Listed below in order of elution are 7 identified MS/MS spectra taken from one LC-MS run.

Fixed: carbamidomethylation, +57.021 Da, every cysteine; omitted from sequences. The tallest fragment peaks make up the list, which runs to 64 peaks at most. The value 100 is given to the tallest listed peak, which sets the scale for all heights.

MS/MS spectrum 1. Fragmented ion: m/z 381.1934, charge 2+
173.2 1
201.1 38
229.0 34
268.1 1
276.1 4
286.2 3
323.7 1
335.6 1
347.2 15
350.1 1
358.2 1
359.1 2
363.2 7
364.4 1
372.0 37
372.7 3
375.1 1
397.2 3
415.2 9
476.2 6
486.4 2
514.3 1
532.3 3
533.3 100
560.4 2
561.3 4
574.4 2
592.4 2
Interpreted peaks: 276.1 y(2), 347.2 y(3), 476.2 y(4), 533.3 y(5), 229.0 b(2), 286.2 b(3), 415.2 b(4), 486.4 b(5), 397.2 b(4)-H2O, 201.1 a(2), 372.0 precursor-H2O²⁺
Candidate peptides: {"DLGEATR": "99%"}
Precursor error: +0.9 ppm; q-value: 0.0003; From protein: Pyridoxal 5'-phosphate synthase subunit PdxS (pdxS, P37527); Order not fixed by the main ion series: D1-L2, T6-R7

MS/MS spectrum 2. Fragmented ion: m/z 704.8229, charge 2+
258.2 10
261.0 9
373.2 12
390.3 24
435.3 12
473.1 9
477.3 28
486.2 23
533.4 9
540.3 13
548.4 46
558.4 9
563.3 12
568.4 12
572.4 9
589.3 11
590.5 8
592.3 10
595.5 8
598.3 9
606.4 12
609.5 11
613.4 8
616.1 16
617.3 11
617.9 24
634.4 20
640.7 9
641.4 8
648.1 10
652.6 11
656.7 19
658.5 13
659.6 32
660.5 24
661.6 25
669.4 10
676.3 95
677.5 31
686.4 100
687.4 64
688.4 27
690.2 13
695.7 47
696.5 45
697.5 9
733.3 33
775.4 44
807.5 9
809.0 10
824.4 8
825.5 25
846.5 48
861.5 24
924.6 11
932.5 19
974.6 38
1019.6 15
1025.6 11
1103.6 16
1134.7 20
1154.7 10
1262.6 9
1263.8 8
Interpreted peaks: 390.3 y(3), 477.3 y(4), 548.4 y(5), 676.3 y(6), 775.4 y(7), 846.5 y(8), 974.6 y(9), 1103.6 y(10), 617.9 y(11)²⁺, 661.6 y(12)²⁺, 435.3 b(4), 563.3 b(5), 634.4 b(6), 733.3 b(7), 861.5 b(8), 932.5 b(9), 1019.6 b(10), 1262.6 b(12), 373.2 y(3)-NH3, 695.7 precursor-H2O²⁺, 677.5 y(6) iso1, 1263.8 b(12) iso1
Candidate peptides: {"SSMEQAVQASNEK": "99%"}
Precursor error: +0.9 ppm; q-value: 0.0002; From protein: Tyrosine-protein kinase YwqD (ywqD, P96716); Order not fixed by the main ion series: N11-E12

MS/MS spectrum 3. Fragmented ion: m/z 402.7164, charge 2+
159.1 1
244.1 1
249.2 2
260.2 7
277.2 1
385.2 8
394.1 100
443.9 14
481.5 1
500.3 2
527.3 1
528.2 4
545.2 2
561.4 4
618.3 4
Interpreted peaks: 260.2 y(2), 561.4 y(5), 618.3 y(6), 244.1 b(2), 545.2 b(5), 528.2 b(5)-NH3, 394.1 precursor-H2O²⁺
Candidate peptides: {"WGTAELK": "98%"}
Precursor error: +0.6 ppm; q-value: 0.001; From protein: Aconitate hydratase A (citB, P09339); Order not fixed by the main ion series: T3-E5, L6-K7

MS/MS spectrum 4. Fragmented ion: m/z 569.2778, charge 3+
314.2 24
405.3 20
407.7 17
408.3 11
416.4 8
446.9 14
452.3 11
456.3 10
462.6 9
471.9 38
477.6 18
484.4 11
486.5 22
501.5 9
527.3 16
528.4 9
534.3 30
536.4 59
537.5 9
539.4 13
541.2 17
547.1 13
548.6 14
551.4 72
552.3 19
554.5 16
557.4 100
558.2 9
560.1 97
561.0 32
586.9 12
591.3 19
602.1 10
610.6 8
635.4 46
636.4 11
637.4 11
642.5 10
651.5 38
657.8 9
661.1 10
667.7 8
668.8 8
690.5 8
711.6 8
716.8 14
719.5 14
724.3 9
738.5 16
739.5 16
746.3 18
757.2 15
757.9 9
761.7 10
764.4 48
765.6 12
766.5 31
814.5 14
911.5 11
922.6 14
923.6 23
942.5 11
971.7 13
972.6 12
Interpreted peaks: 405.3 y(3), 534.3 y(4), 635.4 y(5), 764.4 y(6), 446.9 y(7)²⁺, 814.5 b(7), 407.7 b(7)²⁺, 942.5 b(8), 471.9 b(8)²⁺, 586.9 b(10)²⁺, 766.5 b(13)²⁺, 536.4 b(5) or b(9)²⁺, 651.5 b(11)²⁺ or b(6), 636.4 y(5) iso1, 765.6 y(6) iso1
Candidate peptides: {"LHTLADYQETEMVR": "99%"}
Precursor error: -1.5 ppm; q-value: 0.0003; From protein: Uncharacterized protein YceG (yceG, O34809); Order not fixed by the main ion series: L1-Y7, M12-V13

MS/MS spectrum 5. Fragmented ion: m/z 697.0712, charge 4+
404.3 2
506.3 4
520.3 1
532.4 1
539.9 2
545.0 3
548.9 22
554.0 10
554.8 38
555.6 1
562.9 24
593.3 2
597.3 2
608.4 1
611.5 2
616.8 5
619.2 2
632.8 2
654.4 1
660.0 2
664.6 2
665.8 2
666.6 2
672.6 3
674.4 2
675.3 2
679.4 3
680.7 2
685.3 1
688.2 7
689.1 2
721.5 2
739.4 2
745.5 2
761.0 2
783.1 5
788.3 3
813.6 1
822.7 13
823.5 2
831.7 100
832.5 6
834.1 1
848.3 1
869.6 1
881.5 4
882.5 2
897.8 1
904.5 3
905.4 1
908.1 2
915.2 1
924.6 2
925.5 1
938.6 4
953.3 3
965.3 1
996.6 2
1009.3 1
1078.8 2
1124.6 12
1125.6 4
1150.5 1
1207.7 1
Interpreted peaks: 739.4 y(12)²⁺, 783.1 y(13)²⁺, 831.7 y(14)²⁺, 554.8 y(14)³⁺, 924.6 y(15)²⁺, 953.3 y(16)²⁺, 506.3 b(4), 721.5 b(6), 881.5 b(7), 938.6 b(8), 1124.6 b(9), 562.9 b(9)²⁺, 822.7 y(14)-H2O²⁺, 548.9 y(14)-H2O³⁺, 554.0 b(9)-H2O²⁺, 882.5 b(7) iso1, 1125.6 b(9) iso1
Candidate peptides: {"DKFDSQCGWPSFTKPIEEEVEEK": "99%"}
Precursor error: -1.1 ppm; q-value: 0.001; From protein: Peptide methionine sulfoxide reductase MsrB (msrB, P54155); Order not fixed by the main ion series: D1-D4, S5-Q6, F12-K23

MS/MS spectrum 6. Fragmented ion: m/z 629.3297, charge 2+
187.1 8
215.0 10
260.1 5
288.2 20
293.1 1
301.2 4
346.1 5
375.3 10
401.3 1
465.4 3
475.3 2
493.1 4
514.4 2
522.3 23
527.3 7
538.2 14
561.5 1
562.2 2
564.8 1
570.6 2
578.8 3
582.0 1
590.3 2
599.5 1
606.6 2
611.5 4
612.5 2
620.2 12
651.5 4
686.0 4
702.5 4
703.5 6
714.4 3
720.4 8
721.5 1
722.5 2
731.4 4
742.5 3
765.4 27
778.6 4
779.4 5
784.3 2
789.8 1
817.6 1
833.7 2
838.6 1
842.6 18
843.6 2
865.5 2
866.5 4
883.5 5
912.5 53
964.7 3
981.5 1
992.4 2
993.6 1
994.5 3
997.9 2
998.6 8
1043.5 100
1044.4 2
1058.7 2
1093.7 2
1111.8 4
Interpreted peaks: 260.1 y(2), 375.3 y(3), 538.2 y(4), 651.5 y(5), 765.4 y(6), 912.5 y(7), 1043.5 y(8), 522.3 y(8)²⁺, 578.8 y(9)²⁺, 215.0 b(2), 346.1 b(3), 493.1 b(4), 720.4 b(6), 883.5 b(7), 998.6 b(8), 590.3 b(5)-NH3, 702.5 b(6)-H2O, 703.5 b(6)-NH3, 866.5 b(7)-NH3, 187.1 a(2), 465.4 a(4), 620.2 precursor-H2O²⁺, 721.5 b(6) iso1, 1044.4 y(8) iso1
Candidate peptides: {"TLMFNIYDLK": "99%"}
Precursor error: -2.1 ppm; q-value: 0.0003; From protein: Glycerol kinase (glpK, P18157); Order not fixed by the main ion series: L9-K10

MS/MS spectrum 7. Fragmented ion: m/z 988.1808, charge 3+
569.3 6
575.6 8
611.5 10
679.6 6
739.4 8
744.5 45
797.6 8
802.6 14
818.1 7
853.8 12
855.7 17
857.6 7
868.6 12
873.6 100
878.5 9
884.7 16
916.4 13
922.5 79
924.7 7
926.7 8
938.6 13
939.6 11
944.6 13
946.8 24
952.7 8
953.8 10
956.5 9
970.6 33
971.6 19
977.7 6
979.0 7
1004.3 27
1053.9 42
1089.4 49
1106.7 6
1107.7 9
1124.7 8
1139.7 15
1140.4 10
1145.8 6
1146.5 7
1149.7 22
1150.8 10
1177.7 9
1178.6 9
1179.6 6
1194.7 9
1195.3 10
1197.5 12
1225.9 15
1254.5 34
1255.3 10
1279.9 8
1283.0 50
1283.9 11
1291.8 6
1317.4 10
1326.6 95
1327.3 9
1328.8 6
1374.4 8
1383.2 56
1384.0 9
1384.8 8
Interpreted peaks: 611.5 y(5), 797.6 y(7), 868.6 y(8), 1149.7 y(11), 575.6 y(11)²⁺, 818.1 y(15)²⁺, 853.8 y(16)²⁺, 946.8 y(17)²⁺, 1004.3 y(18)²⁺, 1053.9 y(19)²⁺, 1089.4 y(20)²⁺, 1139.7 y(21)²⁺, 1197.5 y(22)²⁺, 1225.9 y(23)²⁺, 1254.5 y(24)²⁺, 1283.0 y(25)²⁺, 855.7 y(25)³⁺, 884.7 y(26)³⁺, 1383.2 y(27)²⁺, 857.6 b(10), 956.5 b(11), 1328.8 b(14), 922.5 y(27)³⁺ or y(9)-NH3, 1317.4 b(27)-H2O²⁺ or y(26)-H2O²⁺, 1326.6 b(27)²⁺ or y(26)²⁺, 1150.8 y(11) iso1
Candidate peptides: {"VVISGGGDTAVDWANELEPIAASVTVVHR": "99%"}
Precursor error: +0.3 ppm; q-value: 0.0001; From protein: Ferredoxin--NADP reductase 1 (ycgT, O31475); Order not fixed by the main ion series: N15-E18, P19-A21, S23-V24, T25-R29

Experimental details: The biological material was derived from Bacillus subtilis subsp. subtilis str. 168. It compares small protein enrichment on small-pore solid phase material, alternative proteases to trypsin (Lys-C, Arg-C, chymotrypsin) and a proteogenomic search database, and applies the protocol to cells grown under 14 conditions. Experimental condition: strain: 168 trp+; material: cells; extract: trypsin digest; method: LTQ Orbitrap Elite, CID. Proteolysis: trypsin. How were the ions fragmented? By CID. MS2 resolution: low (0.5 m/z tolerance).